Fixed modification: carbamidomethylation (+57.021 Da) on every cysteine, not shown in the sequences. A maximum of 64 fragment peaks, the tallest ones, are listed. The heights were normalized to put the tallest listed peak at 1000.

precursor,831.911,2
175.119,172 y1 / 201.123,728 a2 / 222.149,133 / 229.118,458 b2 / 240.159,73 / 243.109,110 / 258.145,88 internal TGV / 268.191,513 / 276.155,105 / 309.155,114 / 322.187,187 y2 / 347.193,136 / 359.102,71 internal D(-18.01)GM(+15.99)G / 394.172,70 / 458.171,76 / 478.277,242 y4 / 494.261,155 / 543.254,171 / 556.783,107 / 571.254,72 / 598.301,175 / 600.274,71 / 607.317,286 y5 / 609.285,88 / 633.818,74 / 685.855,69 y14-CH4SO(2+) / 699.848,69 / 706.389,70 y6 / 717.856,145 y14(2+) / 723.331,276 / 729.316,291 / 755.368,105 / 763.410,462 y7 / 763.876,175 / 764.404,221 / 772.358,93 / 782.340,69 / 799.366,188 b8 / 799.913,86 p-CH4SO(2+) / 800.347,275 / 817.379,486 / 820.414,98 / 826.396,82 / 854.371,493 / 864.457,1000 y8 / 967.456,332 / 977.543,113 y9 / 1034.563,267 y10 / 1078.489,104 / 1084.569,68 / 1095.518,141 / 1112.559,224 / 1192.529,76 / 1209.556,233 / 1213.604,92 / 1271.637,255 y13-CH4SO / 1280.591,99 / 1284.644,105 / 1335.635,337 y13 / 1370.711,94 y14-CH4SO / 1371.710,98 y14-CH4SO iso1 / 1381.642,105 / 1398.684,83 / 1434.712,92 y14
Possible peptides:
1. DIVD(-18.01)GM(+15.99)GITGVEGVFR (confidence 90%)
Mods: dehydration on D4 and oxidation on M6
Formula: C72H115N19O24S
Calculated mass: 1661.8083 Da
Bond coverage: 11 of 15
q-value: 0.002
Source protein: Serine-protein kinase ATM (ATM, Q13315)
Location: 2913-2928
Species: Homo sapiens
Precursor neutral mass: 1661.807 Da
Stretches of unproven order: D1-I2, D4-M6, G13-V14

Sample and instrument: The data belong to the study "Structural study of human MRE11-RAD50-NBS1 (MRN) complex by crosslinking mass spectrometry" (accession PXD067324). Species of origin: Homo sapiens. MRN (Expi293F) with 80 bp dsDNA, ATP and ATM crosslinked with BS3, SDS-PAGE, in-gel trypsin digestion, C18 StageTips; EASY-nLC 1200 55 cm C18 column, Orbitrap Exploris 480 DDA top10, stepped HCD; xiSEARCH crosslink search. The sample: material: purified recombinant MRN complex with ATM and DNA; strain: Expi293F (expression host); treatment: BS3 crosslinking with 80 bp dsDNA, ATP and ATM; extract: in-gel trypsin digest. Cleaved with trypsin. Source instrument: Orbitrap Exploris 480. Processing: isotope clusters collapsed and converted to charge 1; other peaks left as measured.